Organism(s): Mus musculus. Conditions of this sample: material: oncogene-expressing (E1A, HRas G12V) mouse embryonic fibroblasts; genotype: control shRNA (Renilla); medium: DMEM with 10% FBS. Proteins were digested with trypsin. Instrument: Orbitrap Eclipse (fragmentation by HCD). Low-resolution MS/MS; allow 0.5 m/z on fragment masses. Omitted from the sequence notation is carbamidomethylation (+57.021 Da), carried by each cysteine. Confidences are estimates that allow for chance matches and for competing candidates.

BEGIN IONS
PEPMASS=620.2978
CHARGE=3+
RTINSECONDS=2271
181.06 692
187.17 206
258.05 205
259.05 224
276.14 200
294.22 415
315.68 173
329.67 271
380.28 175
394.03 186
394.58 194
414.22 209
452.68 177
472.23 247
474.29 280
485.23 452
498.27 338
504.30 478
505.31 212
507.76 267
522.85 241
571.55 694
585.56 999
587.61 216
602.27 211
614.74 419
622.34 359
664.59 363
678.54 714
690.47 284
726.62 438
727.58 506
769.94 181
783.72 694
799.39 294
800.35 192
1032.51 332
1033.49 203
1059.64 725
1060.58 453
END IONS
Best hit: RGFHCESSAHWPIFK (confidence 0.99)
Theoretical neutral mass: 1857.8733 Da
Precursor mass error: -0.9 ppm
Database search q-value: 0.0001
Residues whose order the peaks leave open: R1-F3, E6-A9, F14-K15
Peak identities: b10++ (585.56); b11++ (678.54); b13++ (783.72); b3++ (181.06); y4 (504.30); b12+++ (485.23); b12++ (726.62); y2 (294.22); b4 (498.27); b9 (1032.51); y5 (690.47); b5++ (329.67); b9-H2O++ (507.76); b8-H2O++ (472.23); b13+++ (522.85); y4 M+1 (505.31); y6++ (414.22); b9 M+1 (1033.49); y2-H2O (276.14); b11+++ (452.68)